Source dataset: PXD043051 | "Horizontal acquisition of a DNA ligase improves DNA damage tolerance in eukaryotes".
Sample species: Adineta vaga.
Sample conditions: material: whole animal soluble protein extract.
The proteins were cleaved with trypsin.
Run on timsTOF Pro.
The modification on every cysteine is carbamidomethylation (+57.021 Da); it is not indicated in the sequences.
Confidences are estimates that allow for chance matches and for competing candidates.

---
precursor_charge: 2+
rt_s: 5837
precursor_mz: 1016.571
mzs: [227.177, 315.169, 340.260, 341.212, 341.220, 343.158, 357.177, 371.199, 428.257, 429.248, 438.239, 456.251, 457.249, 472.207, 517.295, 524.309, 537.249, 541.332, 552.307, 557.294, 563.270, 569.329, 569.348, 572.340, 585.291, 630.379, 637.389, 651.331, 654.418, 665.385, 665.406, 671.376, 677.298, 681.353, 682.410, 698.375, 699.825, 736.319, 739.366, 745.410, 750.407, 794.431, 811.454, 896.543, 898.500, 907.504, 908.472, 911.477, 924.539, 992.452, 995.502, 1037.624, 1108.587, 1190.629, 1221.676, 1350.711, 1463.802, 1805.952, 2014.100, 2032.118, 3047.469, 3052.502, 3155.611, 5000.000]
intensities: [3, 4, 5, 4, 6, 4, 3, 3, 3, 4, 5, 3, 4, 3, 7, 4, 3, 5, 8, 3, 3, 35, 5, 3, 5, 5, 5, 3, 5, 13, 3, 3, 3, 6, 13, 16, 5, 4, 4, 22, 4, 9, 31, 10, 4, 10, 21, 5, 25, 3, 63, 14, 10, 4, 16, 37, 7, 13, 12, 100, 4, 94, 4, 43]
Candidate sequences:
#1 ILLNDIELLSYDIEQLK (0.65)
#2 ILLNDIELISYDIEQLK (0.35)
Precursor neutral mass: 2031.127 Da
Peak labels (best match):
ion	m/z
y(4)	517.295
y(5)	630.379
y(6)	745.410
y(7)	908.472
y(8)	995.502
y(9)	1108.587
y(10)	1221.676
y(11)	1350.711
y(12)	1463.802
y(15)	1805.952
b(2)	227.177
b(3)	340.260
b(5)	569.329
b(6)	682.410
b(7)	811.454
b(8)	924.539
b(9)	1037.624
b(5)-NH3	552.307
b(6)-NH3	665.385
b(7)-NH3	794.431
b(8)-NH3	907.504
a(5)	541.332
a(6)	654.418
a(8)	896.543
parent	2032.118
internal-LLN	341.220
internal-LND	343.158